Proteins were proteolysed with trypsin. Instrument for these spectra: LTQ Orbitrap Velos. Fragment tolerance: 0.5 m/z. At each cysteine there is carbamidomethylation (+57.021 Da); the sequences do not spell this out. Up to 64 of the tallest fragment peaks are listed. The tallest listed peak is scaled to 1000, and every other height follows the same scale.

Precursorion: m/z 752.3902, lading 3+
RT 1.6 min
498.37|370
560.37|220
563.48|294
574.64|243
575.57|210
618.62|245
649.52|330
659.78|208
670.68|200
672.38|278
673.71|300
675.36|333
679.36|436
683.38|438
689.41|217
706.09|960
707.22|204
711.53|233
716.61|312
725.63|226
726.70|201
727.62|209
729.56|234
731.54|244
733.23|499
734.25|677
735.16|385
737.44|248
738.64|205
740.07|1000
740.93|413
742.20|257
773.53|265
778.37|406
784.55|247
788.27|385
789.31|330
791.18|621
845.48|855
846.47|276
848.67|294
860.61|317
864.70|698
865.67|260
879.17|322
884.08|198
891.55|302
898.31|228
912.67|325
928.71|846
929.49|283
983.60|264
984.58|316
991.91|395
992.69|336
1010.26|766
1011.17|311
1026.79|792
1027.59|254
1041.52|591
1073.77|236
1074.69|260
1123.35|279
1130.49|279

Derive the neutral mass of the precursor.
2254.149 Da, from (m/z − 1.00728) × 3.

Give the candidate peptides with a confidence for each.
MRPGDILGALTGDIGLDGADIGK (confidence 0.99)

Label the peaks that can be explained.
y6 560.37
y7 675.36
y8 788.27
y9 845.48
y11 1073.77
y12 1130.49
y21^2 984.58
b11^2 563.48
b13^2 649.52
b14^2 706.09
b16^2 791.18
b17^2 848.67
b19^2 912.67
b21^2 1026.79
b15-18^2 725.63
y9 13C 846.47

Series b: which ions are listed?
b11, b13, b14, b16, b17, b19 and b21.

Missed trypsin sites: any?
Zero.

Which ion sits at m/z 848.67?
It is b17^2 at m/z 848.67: the first 17 residues (MRPGDILGALTGDIGLD), charge 2+.

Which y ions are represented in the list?
y6, y7, y8, y9, y11, y12 and y21.